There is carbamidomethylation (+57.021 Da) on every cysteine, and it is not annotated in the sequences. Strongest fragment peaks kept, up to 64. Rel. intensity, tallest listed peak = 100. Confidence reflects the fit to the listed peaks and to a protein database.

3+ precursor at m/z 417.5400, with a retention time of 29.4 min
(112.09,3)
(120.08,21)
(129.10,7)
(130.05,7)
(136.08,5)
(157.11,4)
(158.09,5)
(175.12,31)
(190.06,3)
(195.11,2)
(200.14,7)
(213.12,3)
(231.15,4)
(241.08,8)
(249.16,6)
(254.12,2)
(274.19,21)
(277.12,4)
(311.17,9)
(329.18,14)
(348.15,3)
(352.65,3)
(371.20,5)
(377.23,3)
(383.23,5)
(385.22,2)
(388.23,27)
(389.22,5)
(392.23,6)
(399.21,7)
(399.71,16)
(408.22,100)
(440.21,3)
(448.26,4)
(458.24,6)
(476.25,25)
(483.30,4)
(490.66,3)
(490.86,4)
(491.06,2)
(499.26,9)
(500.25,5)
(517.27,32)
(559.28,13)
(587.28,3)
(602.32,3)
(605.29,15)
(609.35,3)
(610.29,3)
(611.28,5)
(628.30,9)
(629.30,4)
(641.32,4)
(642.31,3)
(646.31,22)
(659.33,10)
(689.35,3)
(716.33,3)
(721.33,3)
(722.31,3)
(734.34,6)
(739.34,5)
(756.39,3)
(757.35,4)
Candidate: KAEFEEQ[Deamidated]NVR, 0.85; or KAEFEEQN[Deamidated]VR, 0.10
The site of the modification is ambiguous.
PTMs: deamidation on Q7 | Intensity explained: 52% | Bonds covered: 8 of 9 | From protein: CGG triplet repeat-binding protein 1 (CGGBP1, Q9UFW8)
Ions assigned (top candidate): 112.09 -> immonium R-NH3, 120.08 -> immonium F, 157.11 -> y1-H2O, 158.09 -> y1-NH3, 175.12 -> y1, 200.14 -> b2, 274.19 -> y2, 277.12 -> internal-EF, 311.17 -> b3-H2O, 329.18 -> b3, 348.15 -> internal-AEF, 371.20 -> y3-NH3, 388.23 -> y3, 448.26 -> a4, 458.24 -> b4-H2O, 476.25 -> b4, 499.26 -> y4-H2O, 500.25 -> y4-NH3, 517.27 -> y4, 587.28 -> b5-H2O, 605.29 -> b5, 628.30 -> y5-H2O, 629.30 -> y5-NH3, 646.31 -> y5, 716.33 -> b6-H2O, 734.34 -> b6, 757.35 -> y6-H2O

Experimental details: Organism(s): Homo sapiens. Enzymatic digestion was performed using trypsin. The method of fragmentation was HCD.